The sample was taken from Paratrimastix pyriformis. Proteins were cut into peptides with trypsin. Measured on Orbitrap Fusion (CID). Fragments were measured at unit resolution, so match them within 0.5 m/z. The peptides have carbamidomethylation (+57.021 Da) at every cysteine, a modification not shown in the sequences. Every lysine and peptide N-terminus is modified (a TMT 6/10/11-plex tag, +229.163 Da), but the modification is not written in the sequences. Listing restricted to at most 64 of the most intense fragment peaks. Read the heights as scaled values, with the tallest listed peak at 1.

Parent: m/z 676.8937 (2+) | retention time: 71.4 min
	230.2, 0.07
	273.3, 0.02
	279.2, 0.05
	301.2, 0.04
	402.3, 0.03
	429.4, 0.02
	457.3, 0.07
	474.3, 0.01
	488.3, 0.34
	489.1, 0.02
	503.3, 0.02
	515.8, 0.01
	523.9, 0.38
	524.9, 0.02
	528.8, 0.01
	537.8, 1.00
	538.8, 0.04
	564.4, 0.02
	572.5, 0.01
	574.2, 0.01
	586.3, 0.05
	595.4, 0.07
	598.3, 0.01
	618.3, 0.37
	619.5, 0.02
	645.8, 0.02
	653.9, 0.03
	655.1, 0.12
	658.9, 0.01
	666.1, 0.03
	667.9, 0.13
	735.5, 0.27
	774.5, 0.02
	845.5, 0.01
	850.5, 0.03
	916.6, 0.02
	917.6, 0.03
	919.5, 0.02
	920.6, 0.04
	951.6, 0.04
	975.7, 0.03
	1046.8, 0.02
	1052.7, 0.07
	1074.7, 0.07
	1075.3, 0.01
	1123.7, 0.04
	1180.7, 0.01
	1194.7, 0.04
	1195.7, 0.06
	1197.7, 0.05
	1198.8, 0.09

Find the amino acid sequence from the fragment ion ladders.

The precursor ion at m/z 676.8937 carries charge 2+, so its neutral mass is 1351.773 Da.

In the y series, reading runs from the C-terminus and begins at water plus a proton (19.018):
y2 279.2: +260.2 = possibly E + M, or F + L/I, or L/I + M(+15.99), or P + Y
y4 735.5: +456.3 = possibly K(+229.16) + V
y5 850.5: +115.0 = D
y6 951.6: +101.1 = T
y7 1052.7: +101.1 = T
Last y ion to MH+: 300.1 = A with the terminal +229.16

b series, N-terminal end first, starting from the mass of a proton (1.007):
b1 301.2: +300.2 = A with the terminal +229.16
b2 402.3: +101.1 = T
b4 618.3: +216.0 = possibly D + T, or E + S
b5 975.7: +357.4 = K(+229.16)
b6 1074.7: +99.0 = V
Spacing between the final b ion and MH+ minus water: 260.1 = possibly E + M, or F + L/I, or L/I + M(+15.99), or P + Y

These steps get as far as ATTDKV[260.2 Da], leaving the gaps open.

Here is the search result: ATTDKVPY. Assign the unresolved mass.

260.2 Da is PY, whose residues add up to 260.116.
Whole peptide: calculated 1351.775 Da, measured 1351.773.

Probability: 0.99
Fragment matches: {"y2": 279.2, "y4": 735.5, "y5": 850.5, "y6": 951.6, "y7": 1052.7, "b1": 301.2, "b2": 402.3, "b4": 618.3, "b5": 975.7, "b5(2+)": 488.3, "b6": 1074.7, "b6(2+)": 537.8, "a1": 273.3, "p-H2O(2+)": 667.9, "b4 13C": 619.5}